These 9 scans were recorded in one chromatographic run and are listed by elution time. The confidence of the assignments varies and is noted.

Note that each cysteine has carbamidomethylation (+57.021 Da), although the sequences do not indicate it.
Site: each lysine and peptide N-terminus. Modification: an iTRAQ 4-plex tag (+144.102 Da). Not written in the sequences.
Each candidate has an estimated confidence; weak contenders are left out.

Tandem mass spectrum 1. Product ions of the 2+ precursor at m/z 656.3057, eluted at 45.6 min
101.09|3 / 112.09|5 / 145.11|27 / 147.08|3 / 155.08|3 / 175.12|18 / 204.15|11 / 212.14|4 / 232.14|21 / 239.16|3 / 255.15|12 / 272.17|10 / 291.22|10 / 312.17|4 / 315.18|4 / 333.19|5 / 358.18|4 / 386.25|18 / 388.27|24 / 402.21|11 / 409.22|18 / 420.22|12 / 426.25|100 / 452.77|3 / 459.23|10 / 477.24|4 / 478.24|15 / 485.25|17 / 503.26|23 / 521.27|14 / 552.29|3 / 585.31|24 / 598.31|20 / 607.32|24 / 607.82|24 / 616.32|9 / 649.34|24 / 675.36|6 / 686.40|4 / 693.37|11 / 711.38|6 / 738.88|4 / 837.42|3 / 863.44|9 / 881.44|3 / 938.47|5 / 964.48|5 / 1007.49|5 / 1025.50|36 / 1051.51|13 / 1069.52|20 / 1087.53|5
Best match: STSTPTS(+79.97)PGPR (moderate); or STST(+79.97)PTSPGPR (very weak); or STSTPT(+79.97)SPGPR (very weak)
Localization is not certain.
Fragment matches under the best match:
112.09,imm R-NH3
145.11,intact tag
155.08,PG internal
175.12,y1
204.15,a1
232.14,b1
255.15,y2-NH3
272.17,y2
312.17,y3-NH3
315.18,b2-H2O
333.19,b2
402.21,b3-H2O
409.22,y4-NH3
420.22,b3
426.25,y4
503.26,b4-H2O
521.27,b4
607.32,precursor-H3PO4^2
607.82,precursor-H3PO4^2+i
693.37,y7-H3PO4
881.44,y9-H3PO4

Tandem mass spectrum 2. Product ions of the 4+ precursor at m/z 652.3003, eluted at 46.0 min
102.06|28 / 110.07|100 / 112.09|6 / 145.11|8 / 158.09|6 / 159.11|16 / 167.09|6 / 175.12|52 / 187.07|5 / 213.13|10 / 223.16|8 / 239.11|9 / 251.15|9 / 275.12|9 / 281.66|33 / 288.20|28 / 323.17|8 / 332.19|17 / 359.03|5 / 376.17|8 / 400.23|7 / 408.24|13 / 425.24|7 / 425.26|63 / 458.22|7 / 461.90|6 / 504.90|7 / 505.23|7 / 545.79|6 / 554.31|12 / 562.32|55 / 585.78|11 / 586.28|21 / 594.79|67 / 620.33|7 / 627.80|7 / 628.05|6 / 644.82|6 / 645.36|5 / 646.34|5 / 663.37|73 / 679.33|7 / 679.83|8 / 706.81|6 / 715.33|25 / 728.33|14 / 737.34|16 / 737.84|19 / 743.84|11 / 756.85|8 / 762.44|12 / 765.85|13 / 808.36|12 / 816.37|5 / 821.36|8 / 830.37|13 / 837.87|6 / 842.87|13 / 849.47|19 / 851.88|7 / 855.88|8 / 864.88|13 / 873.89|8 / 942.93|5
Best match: ERREEQTDTS(+79.97)DGESVTHHIR (weak); or ERREEQTDT(+79.97)SDGESVTHHIR (very weak); or ERREEQT(+79.97)DTSDGESVTHHIR (very weak)
Localization is not certain.
Fragment matches under the best match:
102.06,imm E
110.07,imm H
112.09,imm R-NH3
145.11,intact tag
158.09,y1-NH3
175.12,y1
187.07,GE internal
213.13,y3^2
223.16,HI-CO internal
239.11,TH internal
251.15,HI internal
275.12,HH internal
281.66,y4^2
288.20,y2
332.19,y5^2
376.17,THH internal
408.24,y3-NH3
425.24,y7^2
425.26,y3
562.32,y4
585.78,b8-H2O^2
586.28,b8-NH3^2
594.79,b8^2
627.80,precursor-H3PO4^4
628.05,precursor-H3PO4^4+i
645.36,y5-H2O
646.34,y5-NH3
663.37,y5
679.83,b10-H3PO4^2
737.34,b11-H3PO4^2
737.84,b11-H3PO4^2+i
762.44,y6
765.85,b12-H3PO4^2
830.37,b13-H3PO4^2
849.47,y7
873.89,b14-H3PO4^2

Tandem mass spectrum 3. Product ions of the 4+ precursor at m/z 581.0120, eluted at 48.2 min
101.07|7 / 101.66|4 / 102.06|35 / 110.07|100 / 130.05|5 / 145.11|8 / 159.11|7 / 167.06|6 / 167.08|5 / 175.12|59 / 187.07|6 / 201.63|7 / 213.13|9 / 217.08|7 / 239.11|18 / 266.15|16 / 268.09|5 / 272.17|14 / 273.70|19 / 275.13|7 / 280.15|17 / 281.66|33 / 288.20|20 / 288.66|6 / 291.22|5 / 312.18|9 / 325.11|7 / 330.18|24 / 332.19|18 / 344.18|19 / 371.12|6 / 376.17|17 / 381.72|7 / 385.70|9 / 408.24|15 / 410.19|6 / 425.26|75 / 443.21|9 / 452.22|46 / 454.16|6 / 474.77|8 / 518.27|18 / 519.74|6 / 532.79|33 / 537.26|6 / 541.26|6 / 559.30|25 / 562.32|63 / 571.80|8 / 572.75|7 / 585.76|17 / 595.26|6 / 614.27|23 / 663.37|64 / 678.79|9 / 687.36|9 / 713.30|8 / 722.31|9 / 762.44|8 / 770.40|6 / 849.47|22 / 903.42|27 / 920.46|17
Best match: REEQTDTS(+79.97)DGESVTHHIR (weak); or REEQTDT(+79.97)SDGESVTHHIR (very weak); or REEQT(+79.97)DTSDGESVTHHIR (very weak)
Localization is not certain.
Fragment matches under the best match:
101.07,imm Q
102.06,imm E
110.07,imm H
145.11,intact tag
175.12,y1
187.07,GE internal
213.13,y3^2
217.08,TD internal
239.11,TH internal
275.13,HH internal
280.15,b3^2
281.66,y4^2
288.20,y2
332.19,y5^2
344.18,b4^2
376.17,THH internal
381.72,y6^2
385.70,b5-H2O^2
408.24,y3-NH3
425.26,y3
443.21,b6-H2O^2
452.22,b6^2
518.27,y9^2
537.26,b8-H3PO4^2
559.30,b3
562.32,y4
663.37,y5
687.36,b4
762.44,y6
770.40,b5-H2O
849.47,y7
903.42,b6

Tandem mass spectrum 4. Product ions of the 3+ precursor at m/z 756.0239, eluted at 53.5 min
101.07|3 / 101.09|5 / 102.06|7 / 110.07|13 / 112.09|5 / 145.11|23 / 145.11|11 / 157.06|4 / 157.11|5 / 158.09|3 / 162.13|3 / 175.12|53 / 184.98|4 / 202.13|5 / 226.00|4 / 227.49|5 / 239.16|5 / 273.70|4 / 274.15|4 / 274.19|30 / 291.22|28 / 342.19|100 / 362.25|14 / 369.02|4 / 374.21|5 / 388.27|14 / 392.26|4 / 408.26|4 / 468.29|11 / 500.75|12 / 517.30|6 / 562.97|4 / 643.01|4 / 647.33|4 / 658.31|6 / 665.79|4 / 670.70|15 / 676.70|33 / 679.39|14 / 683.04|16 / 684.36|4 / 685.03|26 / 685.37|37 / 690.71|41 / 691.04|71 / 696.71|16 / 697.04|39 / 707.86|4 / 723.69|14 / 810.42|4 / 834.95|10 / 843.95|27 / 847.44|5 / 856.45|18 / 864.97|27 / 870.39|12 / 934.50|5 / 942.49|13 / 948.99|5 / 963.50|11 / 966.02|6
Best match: GGT(+79.97)PAGSTRGS(+79.97)PTRPNPPVR (moderate); or GGT(+79.97)PAGS(+79.97)TRGSPTRPNPPVR (very weak); or GGT(+79.97)PAGST(+79.97)RGSPTRPNPPVR (very weak)
Localization is not certain.
Fragment matches under the best match:
112.09,imm R-NH3
145.11,intact tag
157.11,y1-H2O
158.09,y1-NH3
175.12,y1
202.13,b1
274.19,y2
342.19,b3-H3PO4
468.29,y4
517.30,y9^2
679.39,y6
864.97,y17-H3PO4^2

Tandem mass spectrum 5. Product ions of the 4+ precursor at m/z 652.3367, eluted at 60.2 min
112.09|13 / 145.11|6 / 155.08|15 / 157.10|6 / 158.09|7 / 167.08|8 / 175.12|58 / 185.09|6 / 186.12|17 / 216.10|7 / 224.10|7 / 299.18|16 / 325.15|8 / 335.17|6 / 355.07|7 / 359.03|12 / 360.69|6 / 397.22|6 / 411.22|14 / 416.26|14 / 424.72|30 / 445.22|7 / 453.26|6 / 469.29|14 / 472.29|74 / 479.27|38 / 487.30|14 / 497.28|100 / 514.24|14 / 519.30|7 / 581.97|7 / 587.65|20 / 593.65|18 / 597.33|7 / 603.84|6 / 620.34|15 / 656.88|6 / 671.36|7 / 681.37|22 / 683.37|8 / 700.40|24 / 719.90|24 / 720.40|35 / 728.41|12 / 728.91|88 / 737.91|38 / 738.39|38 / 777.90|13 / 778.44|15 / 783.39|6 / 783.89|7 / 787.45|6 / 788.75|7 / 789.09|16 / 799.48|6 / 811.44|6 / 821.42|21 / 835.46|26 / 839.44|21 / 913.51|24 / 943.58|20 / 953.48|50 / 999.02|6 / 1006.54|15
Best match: PGPTPSGTNVGSSGRS(+79.97)PSKAVAAR (strong); or PGPTPSGTNVGSS(+79.97)GRSPSKAVAAR (very weak)
Localization is not certain.
Formula: C100[13C]6H181N34[15N]2O38P | Stretches of unproven order: P1-G2, P3-T4, P5-S6, G11-S16, P17-K19, V21-A23
Fragment matches under the best match:
112.09,imm R-NH3
145.11,intact tag
155.08,GP internal
157.10,VG internal
158.09,y1-NH3
167.08,PS-H2O internal
175.12,y1
185.09,PS internal
216.10,TN internal
299.18,b2
416.26,y4
469.29,a4
472.29,y8^2
479.27,b4-H2O
487.30,y5
497.28,b4
656.88,y12-H3PO4^2
681.37,b6
700.40,y13-H3PO4^2
728.91,y14-H3PO4^2
738.39,b7
777.90,y14^2
778.44,y15-H3PO4^2
783.39,b16-H3PO4^2
783.89,b16-H3PO4^2+i
811.44,a8
821.42,b8-H2O
835.46,y16-H3PO4^2
839.44,b8
943.58,y8
953.48,b9
1006.54,y20-H3PO4^2

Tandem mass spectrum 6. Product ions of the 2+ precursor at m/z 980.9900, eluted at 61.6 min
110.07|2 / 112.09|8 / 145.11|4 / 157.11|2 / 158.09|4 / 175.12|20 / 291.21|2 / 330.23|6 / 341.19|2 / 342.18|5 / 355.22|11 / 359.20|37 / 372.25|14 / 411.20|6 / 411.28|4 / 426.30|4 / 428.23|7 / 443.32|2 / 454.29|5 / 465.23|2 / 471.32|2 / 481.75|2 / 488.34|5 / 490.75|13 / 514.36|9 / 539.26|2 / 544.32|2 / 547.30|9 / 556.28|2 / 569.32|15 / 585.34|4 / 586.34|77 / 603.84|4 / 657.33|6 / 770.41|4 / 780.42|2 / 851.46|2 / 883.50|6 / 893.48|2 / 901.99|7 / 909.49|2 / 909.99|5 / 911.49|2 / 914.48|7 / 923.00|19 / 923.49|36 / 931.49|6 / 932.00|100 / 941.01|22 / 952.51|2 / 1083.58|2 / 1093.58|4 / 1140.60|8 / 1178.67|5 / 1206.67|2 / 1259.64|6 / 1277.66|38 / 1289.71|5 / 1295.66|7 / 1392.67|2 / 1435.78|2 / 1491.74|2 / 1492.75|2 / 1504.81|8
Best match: ARVDHGAEIITQS(+79.97)PSR (very strong)
Formula: C76[13C]3H134N26[15N]O29P | Stretches of unproven order: A1-R2, H5-G6, T11-Q12, P14-S15
Fragment matches:
110.07,imm H
112.09,imm R-NH3
145.11,intact tag
157.11,y1-H2O
158.09,y1-NH3
175.12,y1
341.19,y3-H2O
342.18,y3-NH3
355.22,b2-NH3
359.20,y3
372.25,b2
428.23,y4-H3PO4
443.32,a3
454.29,b3-NH3
471.32,b3
481.75,b8-H2O^2
490.75,b8^2
547.30,b9^2
556.28,y5-H3PO4
569.32,b4-NH3
586.34,b4
603.84,b10^2
657.33,y6-H3PO4
770.41,y7-H3PO4
780.42,b6
851.46,b7
883.50,y8-H3PO4
932.00,precursor-H3PO4^2
1083.58,y10-H3PO4
1093.58,b9
1140.60,y11-H3PO4
1178.67,a10
1206.67,b10
1277.66,y12-H3PO4
1289.71,b11-H2O
1392.67,y13-H3PO4
1435.78,b12
1504.81,b13-H3PO4

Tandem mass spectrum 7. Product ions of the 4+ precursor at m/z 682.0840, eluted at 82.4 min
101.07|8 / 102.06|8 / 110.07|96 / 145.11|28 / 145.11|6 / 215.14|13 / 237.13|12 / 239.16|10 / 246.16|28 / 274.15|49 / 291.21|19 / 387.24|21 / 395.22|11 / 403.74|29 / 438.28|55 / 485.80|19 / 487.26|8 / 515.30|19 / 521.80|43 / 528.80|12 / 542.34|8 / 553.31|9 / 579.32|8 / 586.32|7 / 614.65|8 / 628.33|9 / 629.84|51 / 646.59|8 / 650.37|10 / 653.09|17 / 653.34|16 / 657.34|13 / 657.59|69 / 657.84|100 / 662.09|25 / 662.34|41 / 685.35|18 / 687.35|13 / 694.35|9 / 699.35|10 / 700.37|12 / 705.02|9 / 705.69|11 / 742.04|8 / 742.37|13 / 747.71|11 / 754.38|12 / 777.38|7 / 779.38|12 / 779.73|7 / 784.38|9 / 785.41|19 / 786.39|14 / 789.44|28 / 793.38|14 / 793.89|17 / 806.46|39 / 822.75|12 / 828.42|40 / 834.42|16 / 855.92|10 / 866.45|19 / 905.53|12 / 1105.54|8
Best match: EIQNGTLRES(+79.97)DSEHVPRDFK (strong); or EIQNGT(+79.97)LRESDSEHVPRDFK (very weak)
Localization is not certain.
Formula: C107[13C]6H182N33[15N]2O41P | Stretches of unproven order: N4-R8, E9-S10, P16-R17
Fragment matches under the best match:
101.07,imm Q
102.06,imm E
110.07,imm H
145.11,intact tag
215.14,TL internal
237.13,HV internal
246.16,a1
274.15,b1
291.21,y1
387.24,b2
395.22,y5-NH3^2
403.74,y5^2
438.28,y2
515.30,b3
521.80,y7^2
528.80,b8^2
553.31,y3
586.32,y8^2
629.84,y9^2
657.59,precursor-H3PO4^4
657.84,precursor-H3PO4^4+i
685.35,b11-H3PO4^2
687.35,y10^2
789.44,y5-NH3
793.38,b13-H3PO4^2
793.89,b13-H3PO4^2+i
806.46,y5
905.53,y6

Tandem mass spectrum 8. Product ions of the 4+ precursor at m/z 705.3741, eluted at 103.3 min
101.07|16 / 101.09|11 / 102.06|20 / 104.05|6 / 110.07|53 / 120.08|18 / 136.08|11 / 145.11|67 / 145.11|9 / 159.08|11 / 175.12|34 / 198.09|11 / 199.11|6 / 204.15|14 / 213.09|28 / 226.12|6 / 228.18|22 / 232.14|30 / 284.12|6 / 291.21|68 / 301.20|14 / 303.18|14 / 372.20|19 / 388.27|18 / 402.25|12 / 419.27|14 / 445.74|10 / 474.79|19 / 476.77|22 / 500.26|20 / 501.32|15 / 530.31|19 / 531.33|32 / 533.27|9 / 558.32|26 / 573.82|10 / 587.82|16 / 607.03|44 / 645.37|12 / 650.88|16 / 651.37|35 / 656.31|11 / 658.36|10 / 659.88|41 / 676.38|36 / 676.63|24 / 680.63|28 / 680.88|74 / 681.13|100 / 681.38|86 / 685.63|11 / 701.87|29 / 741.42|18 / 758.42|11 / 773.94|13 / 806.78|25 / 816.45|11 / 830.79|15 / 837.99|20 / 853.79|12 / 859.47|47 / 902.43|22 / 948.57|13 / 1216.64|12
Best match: SAS(+79.97)QSSLDKLDQELKEQQK (moderate); or SASQS(+79.97)SLDKLDQELKEQQK (very weak); or SASQSS(+79.97)LDKLDQELKEQQK (very weak)
Localization is not certain.
Fragment matches under the best match:
101.07,imm Q
102.06,imm E
145.11,intact tag
204.15,a1
232.14,b1
291.21,y1
303.18,b2
372.20,b3-H3PO4
402.25,y2-NH3
419.27,y2
474.79,y5^2
500.26,b4-H3PO4
501.32,LDK internal
531.33,y6^2
587.82,b9-H3PO4^2
607.03,y11^3
645.37,y12^3
650.88,y8-H2O^2
651.37,y8-NH3^2
658.36,y4-H2O
659.88,y8^2
676.38,y4
680.88,precursor-H3PO4^4
681.13,precursor-H3PO4^4+i
681.38,precursor-H3PO4^4+2i
701.87,b11-H3PO4^2
773.94,y10^2
902.43,b8-H3PO4
948.57,y5

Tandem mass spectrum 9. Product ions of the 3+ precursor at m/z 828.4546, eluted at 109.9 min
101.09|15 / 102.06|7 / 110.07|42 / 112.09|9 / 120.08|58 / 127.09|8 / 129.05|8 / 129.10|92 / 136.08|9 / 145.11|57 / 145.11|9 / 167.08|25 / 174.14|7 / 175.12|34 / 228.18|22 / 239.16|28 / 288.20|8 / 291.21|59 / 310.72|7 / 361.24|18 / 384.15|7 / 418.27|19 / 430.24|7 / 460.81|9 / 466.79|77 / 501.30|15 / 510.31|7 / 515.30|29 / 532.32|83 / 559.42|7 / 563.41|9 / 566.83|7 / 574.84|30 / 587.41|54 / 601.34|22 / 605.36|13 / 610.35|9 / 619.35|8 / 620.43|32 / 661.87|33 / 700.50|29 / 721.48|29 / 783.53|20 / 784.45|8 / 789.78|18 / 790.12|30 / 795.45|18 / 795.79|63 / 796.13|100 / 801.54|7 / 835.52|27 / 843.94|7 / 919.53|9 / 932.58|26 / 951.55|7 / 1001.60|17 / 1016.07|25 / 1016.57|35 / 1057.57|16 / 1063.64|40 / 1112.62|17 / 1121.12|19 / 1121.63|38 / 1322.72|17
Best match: GLKLTFDSSFS(+79.97)PNTGKK (strong)
Formula: C98[13C]12H180N25[15N]4O33P | Stretches of unproven order: G1-K3, F6-D7, F10-S11
Fragment matches:
120.08,imm F
145.11,intact tag
174.14,a1
291.21,y1
310.72,y3^2
361.24,y4^2
418.27,y5^2
466.79,y6^2
501.30,y7-H3PO4^2
532.32,b7^2
559.42,a3
563.41,y2
566.83,b8-H2O^2
574.84,y8-H3PO4^2
587.41,b3
610.35,b9-H2O^2
619.35,b9^2
620.43,y3
661.87,y10-H3PO4^2
700.50,b4
721.48,y4
783.53,b5-H2O
795.79,precursor-H3PO4^3
796.13,precursor-H3PO4^3+i
801.54,b5
835.52,y5
932.58,y6
1001.60,y7-H3PO4
1063.64,b7

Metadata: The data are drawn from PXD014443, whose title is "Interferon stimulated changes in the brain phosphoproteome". Species sampled: Mus musculus. Proteins were digested with trypsin. Data acquired on Q Exactive.